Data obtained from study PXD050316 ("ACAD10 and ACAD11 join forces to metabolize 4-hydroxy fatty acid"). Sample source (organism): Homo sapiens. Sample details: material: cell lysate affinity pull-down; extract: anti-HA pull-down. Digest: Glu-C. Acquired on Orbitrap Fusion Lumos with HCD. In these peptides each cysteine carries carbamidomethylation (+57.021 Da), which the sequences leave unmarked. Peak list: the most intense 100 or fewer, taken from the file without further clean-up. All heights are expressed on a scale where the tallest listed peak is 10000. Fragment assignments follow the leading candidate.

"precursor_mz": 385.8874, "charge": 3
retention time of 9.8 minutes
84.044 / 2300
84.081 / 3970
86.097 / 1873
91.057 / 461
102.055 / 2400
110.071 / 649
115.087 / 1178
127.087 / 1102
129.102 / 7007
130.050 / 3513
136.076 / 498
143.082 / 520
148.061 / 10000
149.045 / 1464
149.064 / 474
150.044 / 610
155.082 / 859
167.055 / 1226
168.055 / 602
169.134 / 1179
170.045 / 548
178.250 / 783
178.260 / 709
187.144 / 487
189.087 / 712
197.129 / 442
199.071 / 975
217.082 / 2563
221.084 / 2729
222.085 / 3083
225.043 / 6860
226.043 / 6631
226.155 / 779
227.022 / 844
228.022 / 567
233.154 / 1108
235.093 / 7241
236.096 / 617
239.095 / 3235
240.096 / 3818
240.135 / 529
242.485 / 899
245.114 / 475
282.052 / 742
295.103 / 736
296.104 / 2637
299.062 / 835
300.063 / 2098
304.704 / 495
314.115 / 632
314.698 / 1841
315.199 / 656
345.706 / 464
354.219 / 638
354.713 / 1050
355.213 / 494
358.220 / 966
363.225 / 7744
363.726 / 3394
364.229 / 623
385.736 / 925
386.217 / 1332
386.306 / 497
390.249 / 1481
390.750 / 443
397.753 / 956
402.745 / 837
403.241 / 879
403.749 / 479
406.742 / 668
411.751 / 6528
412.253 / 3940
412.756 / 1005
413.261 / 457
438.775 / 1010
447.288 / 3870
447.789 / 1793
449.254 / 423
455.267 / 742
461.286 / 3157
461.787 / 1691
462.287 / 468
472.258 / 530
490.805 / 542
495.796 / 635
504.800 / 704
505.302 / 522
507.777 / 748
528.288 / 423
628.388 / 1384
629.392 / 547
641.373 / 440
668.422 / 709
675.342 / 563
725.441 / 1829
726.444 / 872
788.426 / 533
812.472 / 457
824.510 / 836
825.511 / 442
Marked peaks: imm E-H2O = 84.04, imm K-NH3 = 84.08, imm E = 102.06, y1-H2O = 130.05, y1 = 148.06, y1+i = 149.06, y2-H2O = 217.08, y2 = 235.09, y2+i = 236.10, b6²⁺ = 314.70, b6²⁺+i = 315.20, b7-H2O²⁺ = 354.22, b7-NH3²⁺ = 354.71, b7-NH3²⁺+i = 355.21, b7²⁺ = 363.23, b7²⁺+i = 363.73, b7²⁺+2i = 364.23, b8-H2O²⁺ = 402.75, b8-NH3²⁺ = 403.24, b8²⁺ = 411.75, b8²⁺+i = 412.25, b8²⁺+2i = 412.76, b8²⁺+3i = 413.26, b9²⁺ = 461.29, b9²⁺+i = 461.79, b9²⁺+2i = 462.29, b10-H2O²⁺ = 495.80, b10²⁺ = 504.80, b10²⁺+i = 505.30, b6 = 628.39, b6+i = 629.39, b7 = 725.44, b7+i = 726.44
What it could be:
  KRKASGPPVSE	0.99
Chemical formula: C49H86N16O16; Monoisotopic mass: 1154.6408 Da; Error: -0.3 ppm; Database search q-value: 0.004; Cleavage: one end was not made by the enzyme